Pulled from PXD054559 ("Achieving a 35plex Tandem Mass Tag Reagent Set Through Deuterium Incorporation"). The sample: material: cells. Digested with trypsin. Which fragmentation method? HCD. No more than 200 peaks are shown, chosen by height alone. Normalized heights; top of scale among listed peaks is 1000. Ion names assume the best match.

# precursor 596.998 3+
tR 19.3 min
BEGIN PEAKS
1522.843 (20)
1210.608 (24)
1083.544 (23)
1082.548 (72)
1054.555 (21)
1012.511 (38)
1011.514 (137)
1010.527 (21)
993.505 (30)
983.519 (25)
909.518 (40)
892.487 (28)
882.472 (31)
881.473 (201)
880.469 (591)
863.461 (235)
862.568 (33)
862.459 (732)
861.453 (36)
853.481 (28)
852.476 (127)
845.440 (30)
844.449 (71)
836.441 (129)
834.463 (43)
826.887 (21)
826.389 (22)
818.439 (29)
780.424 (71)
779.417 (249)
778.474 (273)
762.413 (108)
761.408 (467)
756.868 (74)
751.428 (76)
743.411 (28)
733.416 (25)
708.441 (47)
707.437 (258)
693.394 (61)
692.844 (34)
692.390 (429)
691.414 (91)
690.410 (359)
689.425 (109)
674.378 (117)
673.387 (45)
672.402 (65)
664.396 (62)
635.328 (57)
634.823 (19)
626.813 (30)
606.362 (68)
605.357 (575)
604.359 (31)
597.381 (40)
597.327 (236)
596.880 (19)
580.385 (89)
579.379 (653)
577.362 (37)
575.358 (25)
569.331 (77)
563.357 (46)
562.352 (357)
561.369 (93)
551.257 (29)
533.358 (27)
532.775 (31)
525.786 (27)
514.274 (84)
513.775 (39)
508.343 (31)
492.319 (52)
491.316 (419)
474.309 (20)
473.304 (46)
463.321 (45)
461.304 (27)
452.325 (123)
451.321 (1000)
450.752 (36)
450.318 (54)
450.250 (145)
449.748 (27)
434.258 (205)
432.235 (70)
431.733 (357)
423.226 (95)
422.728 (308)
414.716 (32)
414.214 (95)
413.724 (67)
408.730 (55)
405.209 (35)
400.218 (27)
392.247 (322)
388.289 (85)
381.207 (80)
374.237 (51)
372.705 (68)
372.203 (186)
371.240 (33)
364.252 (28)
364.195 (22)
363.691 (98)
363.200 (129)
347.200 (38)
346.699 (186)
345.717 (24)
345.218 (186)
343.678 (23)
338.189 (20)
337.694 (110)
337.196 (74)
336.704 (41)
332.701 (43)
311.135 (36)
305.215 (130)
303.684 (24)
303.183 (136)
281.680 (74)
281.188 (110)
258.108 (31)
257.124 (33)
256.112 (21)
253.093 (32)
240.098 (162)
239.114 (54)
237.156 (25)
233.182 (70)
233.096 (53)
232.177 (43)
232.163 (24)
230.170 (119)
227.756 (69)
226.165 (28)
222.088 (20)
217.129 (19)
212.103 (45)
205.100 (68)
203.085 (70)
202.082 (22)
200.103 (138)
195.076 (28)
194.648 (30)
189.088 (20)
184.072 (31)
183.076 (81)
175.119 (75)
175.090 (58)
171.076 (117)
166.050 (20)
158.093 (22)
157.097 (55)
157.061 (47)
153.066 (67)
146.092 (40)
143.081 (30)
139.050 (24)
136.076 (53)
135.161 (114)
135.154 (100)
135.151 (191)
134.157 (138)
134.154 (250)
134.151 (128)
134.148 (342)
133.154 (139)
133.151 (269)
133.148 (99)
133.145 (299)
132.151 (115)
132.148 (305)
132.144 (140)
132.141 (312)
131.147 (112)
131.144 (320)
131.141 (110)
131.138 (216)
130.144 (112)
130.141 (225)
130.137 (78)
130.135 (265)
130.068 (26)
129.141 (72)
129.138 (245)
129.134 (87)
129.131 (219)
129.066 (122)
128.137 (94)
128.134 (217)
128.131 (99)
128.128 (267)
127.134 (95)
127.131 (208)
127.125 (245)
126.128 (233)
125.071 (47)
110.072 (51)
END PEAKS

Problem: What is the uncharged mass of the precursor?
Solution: 1787.972 Da, found by subtracting 1.00728 from the m/z and multiplying the difference by 3.

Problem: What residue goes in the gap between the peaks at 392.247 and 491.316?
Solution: Difference 99.069, in line with valine (V) (residue mass 99.068).

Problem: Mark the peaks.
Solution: y1 (451.32); y1^2 (226.17); y2 (579.38); y3 (707.44); y4 (778.47); y5 (909.52); b1 (392.25); b2 (491.32); b3 (605.36); b4 (692.39); b5 (779.42); b6 (880.47); b7 (1011.51); b8 (1082.55); b9 (1210.61); y2-H2O (561.37); y2-NH3 (562.35); y2-NH3^2 (281.68); y3-H2O (689.43); y3-NH3 (690.41); y5-NH3 (892.49); b2-H2O (473.30); b4-H2O (674.38); b5-H2O (761.41); b6-H2O (862.46); b7-H2O (993.51); a1 (364.25); a2 (463.32); a3 (577.36); a4 (664.40); a5 (751.43); a6 (852.48); a7 (983.52); a8 (1054.56); int ST-H2O (171.08); int MA-CO (175.09); int NS-H2O (184.07); int ST (189.09); int AQ (200.10); int NS (202.08); int MA (203.09); int TM-CO (205.10); int TM (233.10); int QQ (257.12); intact tag (305.22); tag reporter (126.13); tag reporter (127.13); tag reporter (127.13); tag reporter (127.13); tag reporter (128.13); tag reporter (128.13); tag reporter (128.13); tag reporter (128.14); tag reporter (129.13); tag reporter (129.13); tag reporter (129.14); tag reporter (129.14); tag reporter (130.14); tag reporter (130.14); tag reporter (130.14); tag reporter (130.14); tag reporter (131.14); tag reporter (131.14); tag reporter (131.14); tag reporter (131.15); tag reporter (132.14); tag reporter (132.14); tag reporter (132.15); tag reporter (132.15); tag reporter (133.15); tag reporter (133.15); tag reporter (133.15); tag reporter (133.15); tag reporter (134.15); tag reporter (134.15); tag reporter (134.15); tag reporter (134.16); tag reporter (135.15); tag reporter (135.15); tag reporter (135.16); y1 isotope (452.33); b2-H2O isotope (474.31); b2 isotope (492.32); y2-NH3 isotope (563.36); y2 isotope (580.39); b3 isotope (606.36); y3-NH3 isotope (691.41); b4 isotope (693.39); y3 isotope (708.44); b5-H2O isotope (762.41); b5 isotope (780.42); a6 isotope (853.48); b6-H2O isotope (863.46); b6 isotope (881.47); b6 2nd isotope (882.47); b7 isotope (1012.51); b8 isotope (1083.54)

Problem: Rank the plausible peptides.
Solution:
  [+304.2071]-SVNSSTMAQQK[+304.2071] [secure]

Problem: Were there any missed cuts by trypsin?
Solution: No site was missed.

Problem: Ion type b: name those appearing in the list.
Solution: b1, b2, b3, b4, b5, b6, b7, b8 and b9.

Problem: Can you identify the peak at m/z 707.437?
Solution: Peak m/z 707.437 -> y3: the last 3 residues (QQK), charge 1+.

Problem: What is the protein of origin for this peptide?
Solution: Isoform 2 of Septin-7 (SEPTIN7, Q16181-2), residues 14 to 24.